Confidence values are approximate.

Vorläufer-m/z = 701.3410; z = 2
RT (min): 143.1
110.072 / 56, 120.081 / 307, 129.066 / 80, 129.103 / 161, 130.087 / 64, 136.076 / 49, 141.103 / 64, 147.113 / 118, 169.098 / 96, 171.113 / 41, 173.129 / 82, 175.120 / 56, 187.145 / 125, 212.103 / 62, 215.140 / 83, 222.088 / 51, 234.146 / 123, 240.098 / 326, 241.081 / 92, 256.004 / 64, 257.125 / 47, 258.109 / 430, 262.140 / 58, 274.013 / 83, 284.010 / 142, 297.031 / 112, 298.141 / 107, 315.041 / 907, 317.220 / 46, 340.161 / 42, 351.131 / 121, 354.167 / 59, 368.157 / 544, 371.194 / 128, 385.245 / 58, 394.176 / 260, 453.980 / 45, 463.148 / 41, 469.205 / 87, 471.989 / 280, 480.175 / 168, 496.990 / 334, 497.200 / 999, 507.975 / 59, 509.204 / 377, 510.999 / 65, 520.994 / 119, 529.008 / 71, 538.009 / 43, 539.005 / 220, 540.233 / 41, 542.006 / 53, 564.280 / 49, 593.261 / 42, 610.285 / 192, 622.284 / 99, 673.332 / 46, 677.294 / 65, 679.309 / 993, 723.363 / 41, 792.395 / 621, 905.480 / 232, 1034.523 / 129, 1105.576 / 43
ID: [-17.0265]-QQQELLGLDC[+57.0215]SK
ID confidence: 0.99
Elemental formula: C58H96N16O22S
Precursor error: +4.9 ppm
Cleavages seen: 10 of 11
Protein: Dehydrodolichyl diphosphate synthase complex subunit NUS1 (NUS1, Q96E22)
Order not fixed by the main ion series: Q1-Q2
Ion assignments:
110.072 / 56 (?), 120.081 / 307 (?), 129.066 / 80 (?), 129.103 / 161 (y(1)-H2O), 130.087 / 64 (y(1)-NH3), 136.076 / 49 (?), 141.103 / 64 (?), 147.113 / 118 (y(1)), 169.098 / 96 (?), 171.113 / 41 (internal-LG), 173.129 / 82 (?), 175.120 / 56 (?), 187.145 / 125 (?), 212.103 / 62 (a(2)), 215.140 / 83 (?), 222.088 / 51 (b(2)-H2O), 234.146 / 123 (y(2)), 240.098 / 326 (b(2)), 241.081 / 92 (?), 256.004 / 64 (?), 257.125 / 47 (internal-QQ), 258.109 / 430 (internal-QE), 262.140 / 58 (?), 274.013 / 83 (?), 284.010 / 142 (?), 297.031 / 112 (?), 298.141 / 107 (?), 315.041 / 907 (?), 317.220 / 46 (?), 340.161 / 42 (y(6)²⁺), 351.131 / 121 (b(3)-NH3), 354.167 / 59 (?), 368.157 / 544 (b(3)), 371.194 / 128 (internal-QEL), 385.245 / 58 (?), 394.176 / 260 (y(3)), 453.980 / 45 (?), 463.148 / 41 (?), 469.205 / 87 (a(4)), 471.989 / 280 (?), 480.175 / 168 (b(4)-NH3), 496.990 / 334 (?), 497.200 / 999 (b(4)), 507.975 / 59 (?), 509.204 / 377 (y(4)), 510.999 / 65 (?), 520.994 / 119 (?), 529.008 / 71 (?), 538.009 / 43 (?), 539.005 / 220 (?), 540.233 / 41 (?), 542.006 / 53 (?), 564.280 / 49 (?), 593.261 / 42 (b(5)-NH3), 610.285 / 192 (b(5)), 622.284 / 99 (y(5)), 673.332 / 46 (?), 677.294 / 65 (?), 679.309 / 993 (y(6)), 723.363 / 41 (b(6)), 792.395 / 621 (y(7)), 905.480 / 232 (y(8)), 1034.523 / 129 (y(9)), 1105.576 / 43 (?)

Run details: Taxon: Homo sapiens. The sample: strain: HEK293T; material: cells; method: Q Exactive, data-dependent MS/MS. Enzyme used for proteolysis: trypsin. The data were collected using HCD fragmentation.